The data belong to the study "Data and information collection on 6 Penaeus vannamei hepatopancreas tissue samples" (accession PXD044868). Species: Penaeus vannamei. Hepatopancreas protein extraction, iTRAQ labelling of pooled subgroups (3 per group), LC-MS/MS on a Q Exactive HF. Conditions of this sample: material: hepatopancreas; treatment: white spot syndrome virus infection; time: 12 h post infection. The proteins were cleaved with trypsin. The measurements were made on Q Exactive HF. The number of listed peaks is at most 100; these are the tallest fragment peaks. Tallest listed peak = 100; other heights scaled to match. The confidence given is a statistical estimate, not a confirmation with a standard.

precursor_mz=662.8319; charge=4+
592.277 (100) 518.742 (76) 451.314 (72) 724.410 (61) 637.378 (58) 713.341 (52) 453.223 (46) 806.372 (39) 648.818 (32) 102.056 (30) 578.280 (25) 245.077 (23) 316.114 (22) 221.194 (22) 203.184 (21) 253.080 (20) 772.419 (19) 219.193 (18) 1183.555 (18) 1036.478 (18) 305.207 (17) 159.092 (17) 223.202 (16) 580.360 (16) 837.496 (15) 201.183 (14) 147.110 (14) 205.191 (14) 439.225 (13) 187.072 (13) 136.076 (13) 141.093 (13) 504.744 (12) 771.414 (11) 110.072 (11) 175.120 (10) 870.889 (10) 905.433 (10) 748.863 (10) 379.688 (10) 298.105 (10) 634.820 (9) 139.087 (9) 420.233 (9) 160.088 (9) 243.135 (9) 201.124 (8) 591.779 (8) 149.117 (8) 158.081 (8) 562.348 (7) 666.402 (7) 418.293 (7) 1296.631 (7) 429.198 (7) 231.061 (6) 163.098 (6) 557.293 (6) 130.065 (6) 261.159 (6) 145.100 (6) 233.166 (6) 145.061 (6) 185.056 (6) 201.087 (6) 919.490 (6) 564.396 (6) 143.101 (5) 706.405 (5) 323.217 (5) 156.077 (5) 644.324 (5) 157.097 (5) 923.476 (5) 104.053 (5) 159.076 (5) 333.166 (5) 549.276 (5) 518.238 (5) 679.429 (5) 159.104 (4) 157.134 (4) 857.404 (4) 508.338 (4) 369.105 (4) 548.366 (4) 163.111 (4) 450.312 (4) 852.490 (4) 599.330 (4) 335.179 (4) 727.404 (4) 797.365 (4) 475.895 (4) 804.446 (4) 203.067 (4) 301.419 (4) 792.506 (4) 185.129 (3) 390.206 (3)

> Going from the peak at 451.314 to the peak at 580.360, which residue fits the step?
Between the peaks lies a gap of 129.046, matching glutamate (E), for which the residue mass is 129.043.

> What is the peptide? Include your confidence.
(+304.21)-DHSGGFMFIEADEALSGEK(+304.21) 0.99

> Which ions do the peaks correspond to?
  592.277 b8++
  518.742 b7++
  451.314 y1+
  724.410 y4+
  637.378 y3+
  713.341 b10++
  453.223 b6++
  806.372 b12++
  648.818 b9++
  102.056 imm E
  245.077 internal-DE
  316.114 internal-EAD
  1183.555 b8+
  1036.478 b7+
  580.360 y2+
  837.496 y5+
  187.072 internal-AD
  110.072 imm H
  870.889 b13++
  905.433 b6+
  748.863 b11++
  379.688 b5++
  420.233 b1+
  243.135 internal-IE
  201.124 internal-LS
  562.348 y2-H2O+
  1296.631 b9+
  429.198 internal-IEAD
  557.293 b2+
  261.159 internal-FI
  233.166 internal-FI-CO
  145.061 internal-SG
  201.087 internal-EA
  706.405 y4-H2O+
  644.324 b3+
  104.053 imm M
  159.076 internal-AD-CO
  157.134 internal-AL-CO
  797.365 b12-H2O++
  185.129 internal-AL

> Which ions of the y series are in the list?
y1, y2, y3, y4 and y5.